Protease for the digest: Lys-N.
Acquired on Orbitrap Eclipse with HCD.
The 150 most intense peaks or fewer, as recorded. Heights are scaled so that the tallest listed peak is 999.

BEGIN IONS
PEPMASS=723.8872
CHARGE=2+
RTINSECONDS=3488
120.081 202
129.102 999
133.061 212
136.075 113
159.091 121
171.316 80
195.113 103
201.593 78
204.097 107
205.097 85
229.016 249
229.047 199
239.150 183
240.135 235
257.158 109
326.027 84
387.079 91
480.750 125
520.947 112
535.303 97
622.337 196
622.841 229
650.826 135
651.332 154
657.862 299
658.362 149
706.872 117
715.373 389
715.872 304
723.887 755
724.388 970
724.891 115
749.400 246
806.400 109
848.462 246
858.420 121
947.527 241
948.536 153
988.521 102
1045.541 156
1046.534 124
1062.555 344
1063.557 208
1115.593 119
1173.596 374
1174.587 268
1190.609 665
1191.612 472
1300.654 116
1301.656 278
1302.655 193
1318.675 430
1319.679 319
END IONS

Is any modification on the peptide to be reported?
None to report.

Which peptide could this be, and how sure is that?
KQQDVVRFLEAN
Probability: 99%

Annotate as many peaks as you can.
133.06 y1+ +N | 204.10 y2+ +A | 749.40 y6+ | 848.46 y7+ +V | 947.53 y8+ +V | 1062.56 y9+ +D | 1190.61 y10+ +Q | 1318.68 y11+ +Q | 257.16 b2+ +KQ | 622.34 b10++ | 657.86 b11++ +A | 1045.54 y9-NH3+ | 1173.60 y10-NH3+ | 1300.65 y11-H2O+ | 1301.66 y11-NH3+ | 650.83 y11-H2O++ | 651.33 y11-NH3++ | 239.15 b2-H2O+ | 240.14 b2-NH3+ | 715.37 p-NH3++ | 723.89 p++ | 120.08 F immonium | 622.84 b10++ isotope | 658.36 b11++ isotope | 715.87 p-NH3++ isotope | 724.39 p++ isotope | 724.89 p++ 2nd isotope | 948.54 y8+ isotope | 1063.56 y9+ isotope | 1191.61 y10+ isotope | 1302.66 y11-NH3+ isotope | 1319.68 y11+ isotope

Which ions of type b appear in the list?
b2, b10 and b11.

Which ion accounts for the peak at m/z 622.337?
m/z 622.337, ion b10++, the first 10 residues (KQQDVVRFLE), charge 2+.